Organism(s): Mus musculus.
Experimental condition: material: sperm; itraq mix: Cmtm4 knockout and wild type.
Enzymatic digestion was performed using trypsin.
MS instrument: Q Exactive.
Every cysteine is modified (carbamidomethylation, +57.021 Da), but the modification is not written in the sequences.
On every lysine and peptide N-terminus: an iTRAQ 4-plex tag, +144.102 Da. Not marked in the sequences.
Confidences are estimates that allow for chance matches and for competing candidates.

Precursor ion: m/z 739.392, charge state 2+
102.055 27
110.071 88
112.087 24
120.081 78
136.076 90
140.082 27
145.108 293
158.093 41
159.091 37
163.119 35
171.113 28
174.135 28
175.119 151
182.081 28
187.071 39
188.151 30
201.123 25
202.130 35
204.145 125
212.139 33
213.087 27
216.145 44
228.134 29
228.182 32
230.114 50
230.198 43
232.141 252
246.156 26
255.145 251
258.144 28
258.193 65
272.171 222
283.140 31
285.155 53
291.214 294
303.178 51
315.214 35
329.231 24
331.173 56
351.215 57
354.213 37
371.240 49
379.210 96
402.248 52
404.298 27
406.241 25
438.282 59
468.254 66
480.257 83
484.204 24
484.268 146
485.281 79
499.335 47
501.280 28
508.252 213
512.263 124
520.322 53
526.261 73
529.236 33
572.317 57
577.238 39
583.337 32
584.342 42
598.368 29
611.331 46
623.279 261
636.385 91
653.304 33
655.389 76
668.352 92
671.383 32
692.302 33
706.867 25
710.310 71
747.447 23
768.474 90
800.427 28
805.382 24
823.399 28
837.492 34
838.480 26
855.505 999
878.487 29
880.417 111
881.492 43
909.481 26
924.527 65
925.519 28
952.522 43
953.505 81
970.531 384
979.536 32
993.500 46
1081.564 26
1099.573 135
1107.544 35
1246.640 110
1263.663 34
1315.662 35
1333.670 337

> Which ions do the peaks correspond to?
175.119 (y(1) +R), 272.171 (y(2) +P), 371.240 (y(3) +V), 485.281 (y(4) +N), 598.368 (y(5) +I), 655.389 (y(6) +G), 768.474 (y(7) +L), 855.505 (y(8) +S), 970.531 (y(9) +N(deam)), 1099.573 (y(10) +E), 1246.640 (y(11) +F), 232.141 (b(1) +S), 379.210 (b(2) +F), 508.252 (b(3) +E), 623.279 (b(4) +N(deam)), 710.310 (b(5) +S), 823.399 (b(6) +L), 880.417 (b(7) +G), 993.500 (b(8) +I), 1107.544 (b(9) +N), 158.093 (y(1)-NH3), 255.145 (y(2)-NH3), 354.213 (y(3)-NH3), 468.254 (y(4)-NH3), 837.492 (y(8)-H2O), 838.480 (y(8)-NH3), 952.522 (y(9)-H2O), 953.505 (y(9)-NH3), 1081.564 (y(10)-H2O), 692.302 (b(5)-H2O), 805.382 (b(6)-H2O), 204.145 (a(1)), 351.215 (a(2)), 480.257 (a(3)), 171.113 (LG internal), 201.123 (SL internal), 228.134 (IN internal), 258.144 (SLG internal), 285.155 (GIN internal), 102.055 (E immonium), 112.087 (R-NH3 immonium), 120.081 (F immonium), 145.108 (whole tag)

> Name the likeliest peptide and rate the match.
SFEN(deam)SLGINVPR, probability 99%

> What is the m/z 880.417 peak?
Ion b(7) is the peak at m/z 880.417: the first 7 residues (SFENSLG), charge 1+.

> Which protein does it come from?
UTP--glucose-1-phosphate uridylyltransferase (Ugp2, Q91ZJ5), residues 378 to 389.

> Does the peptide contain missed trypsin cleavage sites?
None were missed.

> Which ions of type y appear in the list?
y1, y2, y3, y4, y5, y6, y7, y8, y9, y10 and y11.